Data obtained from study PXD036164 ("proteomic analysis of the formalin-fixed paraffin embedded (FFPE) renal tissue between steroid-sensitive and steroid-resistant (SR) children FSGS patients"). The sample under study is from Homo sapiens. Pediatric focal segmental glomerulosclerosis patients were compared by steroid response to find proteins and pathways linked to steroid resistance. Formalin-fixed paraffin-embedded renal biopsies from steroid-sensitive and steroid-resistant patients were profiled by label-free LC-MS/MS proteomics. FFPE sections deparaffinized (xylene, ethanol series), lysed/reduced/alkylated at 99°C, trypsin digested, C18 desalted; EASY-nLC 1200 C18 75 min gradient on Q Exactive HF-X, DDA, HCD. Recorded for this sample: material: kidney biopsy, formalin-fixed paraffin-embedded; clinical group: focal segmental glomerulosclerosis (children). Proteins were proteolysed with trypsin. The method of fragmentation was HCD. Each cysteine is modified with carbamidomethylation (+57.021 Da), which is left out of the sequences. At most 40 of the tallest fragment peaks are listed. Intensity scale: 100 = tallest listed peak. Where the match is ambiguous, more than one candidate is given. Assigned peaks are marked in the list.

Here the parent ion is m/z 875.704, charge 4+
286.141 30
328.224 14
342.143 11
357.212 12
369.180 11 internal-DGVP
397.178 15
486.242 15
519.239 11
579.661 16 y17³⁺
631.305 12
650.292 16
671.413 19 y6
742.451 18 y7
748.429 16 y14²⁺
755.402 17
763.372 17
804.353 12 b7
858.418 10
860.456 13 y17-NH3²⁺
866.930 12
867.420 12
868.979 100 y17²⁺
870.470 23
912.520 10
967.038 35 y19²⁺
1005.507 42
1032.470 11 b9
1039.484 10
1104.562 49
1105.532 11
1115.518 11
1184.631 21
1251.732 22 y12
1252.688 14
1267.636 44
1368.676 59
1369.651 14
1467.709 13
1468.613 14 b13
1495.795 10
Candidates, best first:
1) EEGPYEVEVTYDGVPVPGSPFPLEAVAPTK[Methyl]PSK: 35%
2) something else: 65%
Measured neutral mass: 3498.787 Da